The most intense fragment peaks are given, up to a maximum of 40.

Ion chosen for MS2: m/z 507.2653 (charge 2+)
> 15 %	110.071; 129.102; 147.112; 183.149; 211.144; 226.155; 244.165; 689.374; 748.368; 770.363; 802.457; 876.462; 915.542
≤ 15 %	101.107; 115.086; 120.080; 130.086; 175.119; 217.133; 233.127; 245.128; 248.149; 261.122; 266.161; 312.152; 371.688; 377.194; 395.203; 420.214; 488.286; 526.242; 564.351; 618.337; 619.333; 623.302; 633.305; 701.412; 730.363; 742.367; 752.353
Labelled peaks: y1 at 147.11 | y2 at 244.17 | y4 at 488.29 | y6 at 748.37 | y7 at 876.46 | b2 at 266.16 | b3 at 395.20 | b4 at 526.24 | b5++ at 312.15 | b6 at 770.36 | y1-H2O at 129.10 | y1-NH3 at 130.09 | y2-H2O at 226.16 | y6-H2O at 730.36 | b2-H2O at 248.15 | b3-H2O at 377.19 | b6-H2O at 752.35 | a6 at 742.37 | internal PF-CO at 217.13 | internal PF at 245.13 | imm. K at 101.11 | imm. H at 110.07 | imm. F at 120.08
Sequences that fit: {"HKEMPFPK": 0.99}
Elemental formula: C47H72N12O11S | Intensity explained: 67% | Cleavages seen: 7 of 7 | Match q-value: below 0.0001 | From protein: Beta-casein (CSN2, P02666) | Protein positions: 121-128 | Taxon: Bos taurus | Measured neutral mass: 1012.516 Da | Residues whose order the peaks leave open: none

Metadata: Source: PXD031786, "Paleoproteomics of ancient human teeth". Species of origin: Homo sapiens. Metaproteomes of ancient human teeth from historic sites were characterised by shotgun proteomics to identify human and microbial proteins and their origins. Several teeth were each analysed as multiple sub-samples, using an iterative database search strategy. The sample: material: ancient tooth. Digestion enzyme: trypsin. Measurements were performed with Orbitrap Exploris 480 as the instrument.